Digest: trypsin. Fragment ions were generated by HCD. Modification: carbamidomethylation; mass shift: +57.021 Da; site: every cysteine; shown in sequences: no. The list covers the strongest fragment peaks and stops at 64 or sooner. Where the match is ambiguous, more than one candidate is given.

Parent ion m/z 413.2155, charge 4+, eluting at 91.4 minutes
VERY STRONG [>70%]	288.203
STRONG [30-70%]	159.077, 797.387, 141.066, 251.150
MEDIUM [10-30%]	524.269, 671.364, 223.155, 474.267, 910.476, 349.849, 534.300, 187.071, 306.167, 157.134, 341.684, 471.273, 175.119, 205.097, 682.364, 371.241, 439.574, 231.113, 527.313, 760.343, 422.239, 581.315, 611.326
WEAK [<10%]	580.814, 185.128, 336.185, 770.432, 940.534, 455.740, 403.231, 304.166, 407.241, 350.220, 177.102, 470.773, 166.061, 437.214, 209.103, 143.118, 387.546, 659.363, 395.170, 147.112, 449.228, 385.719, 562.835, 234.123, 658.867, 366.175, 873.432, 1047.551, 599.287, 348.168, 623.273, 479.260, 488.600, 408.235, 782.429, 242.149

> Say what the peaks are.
[(175.119, "y1"), (288.203, "y2"), (403.231, "y3"), (474.267, "y4"), (611.326, "y5"), (306.167, "y5++"), (682.364, "y6"), (341.684, "y6++"), (797.387, "y7"), (910.476, "y8"), (455.740, "y8++"), (304.166, "y8+++"), (524.269, "y9++"), (349.849, "y9+++"), (580.814, "y10++"), (387.546, "y10+++"), (658.867, "y12++"), (439.574, "y12+++"), (488.600, "y13+++"), (187.071, "b2"), (159.077, "a2"), (177.102, "int FG-CO"), (205.097, "int FG"), (209.103, "int AH"), (223.155, "int LH-CO"), (251.150, "int LH"), (350.220, "int VLH"), (366.175, "int HID"), (395.170, "int DAHA"), (407.241, "int GVLH"), (437.214, "int HIDA"), (479.260, "int LHID"), (581.315, "y10++ 13C"), (659.363, "y12++ 13C")]

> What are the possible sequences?
#1 GEFGVLHIDAHADLR - near certain

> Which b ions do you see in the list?
b2.

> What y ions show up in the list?
y1, y2, y3, y4, y5, y6, y7, y8, y9, y10, y12 and y13.